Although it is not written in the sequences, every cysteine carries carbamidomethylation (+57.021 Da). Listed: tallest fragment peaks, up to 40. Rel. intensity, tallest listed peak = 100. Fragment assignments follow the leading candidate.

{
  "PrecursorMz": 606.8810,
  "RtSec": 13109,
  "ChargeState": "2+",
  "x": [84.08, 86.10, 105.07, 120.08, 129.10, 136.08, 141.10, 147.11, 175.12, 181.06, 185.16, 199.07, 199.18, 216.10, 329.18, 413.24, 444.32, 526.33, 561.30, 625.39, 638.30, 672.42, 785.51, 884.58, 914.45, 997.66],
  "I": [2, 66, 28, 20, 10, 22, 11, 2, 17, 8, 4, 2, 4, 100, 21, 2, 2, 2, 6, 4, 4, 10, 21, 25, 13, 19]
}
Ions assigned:
| m/z | ion |
|---|---|
| 147.11 | y1 +K |
| 444.32 | y4 +ALL |
| 672.42 | y6 +LD |
| 785.51 | y7 +I |
| 884.58 | y8 +V |
| 997.66 | y9 +I |
| 216.10 | b2 +SQ |
| 329.18 | b3 +I |
| 129.10 | y1-H2O |
| 199.07 | b2-NH3 |
| 413.24 | internal ILDA |
| 84.08 | Imm-K-NH3 |
| 86.10 | Imm-L/I |
Sequence: SQIVILDALLK [99%]
Theoretical neutral mass: 1211.7489 Da
Mass error: -1.2 ppm
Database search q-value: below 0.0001
Source protein: Helicase SNF2/RAD54 family (PP_2146, Q88KZ3)
Location: 898-908

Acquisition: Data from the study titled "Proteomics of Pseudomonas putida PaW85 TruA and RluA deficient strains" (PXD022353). The sample material stems from Pseudomonas putida KT2440. Protein cleavage by trypsin. Instrument used: LTQ Orbitrap XL.